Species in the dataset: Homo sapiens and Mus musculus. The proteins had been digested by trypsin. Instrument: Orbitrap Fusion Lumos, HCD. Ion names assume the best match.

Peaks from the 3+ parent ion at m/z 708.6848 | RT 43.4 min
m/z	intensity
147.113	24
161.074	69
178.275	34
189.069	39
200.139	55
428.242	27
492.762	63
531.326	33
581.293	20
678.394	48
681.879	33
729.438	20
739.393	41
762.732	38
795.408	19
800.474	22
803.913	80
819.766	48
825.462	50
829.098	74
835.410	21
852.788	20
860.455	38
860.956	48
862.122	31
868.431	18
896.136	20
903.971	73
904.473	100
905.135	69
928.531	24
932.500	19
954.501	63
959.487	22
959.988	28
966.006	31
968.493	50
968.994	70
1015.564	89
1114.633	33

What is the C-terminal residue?
K (lysine).

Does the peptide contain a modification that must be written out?
None.

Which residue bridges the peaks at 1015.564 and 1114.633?
The peaks are 99.069 apart, matching valine (V) with residue mass 99.068.

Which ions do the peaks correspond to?
y1 147.113
a2 161.074
b2 189.069
y12 2+ 681.879
y6 729.438
y13 2+ 739.393
y7 800.474
y14 2+ 803.913
y15 2+ 860.455
y15 2+ isotope 860.956
y16 2+ 903.971
y16 2+ isotope 904.473
y8 928.531
y17-H2O 2+ 959.487
y17-NH3 2+ 959.988
y17 2+ 968.493
y17 2+ isotope 968.994
y9 1015.564
y10 1114.633

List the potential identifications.
1) GMESLEDTFVSQANALQRK, probability 99%

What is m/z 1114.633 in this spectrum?
The peak at m/z 1114.633 is the ion y10, which here means the last 10 residues (VSQANALQRK), charge 1+.

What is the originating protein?
Putative ATP-dependent RNA helicase DHX57 (DHX57, Q6P158, Homo sapiens), residues 944 to 962 (not unique: other genes encoding it, 1).

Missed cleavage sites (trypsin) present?
1 (after R18).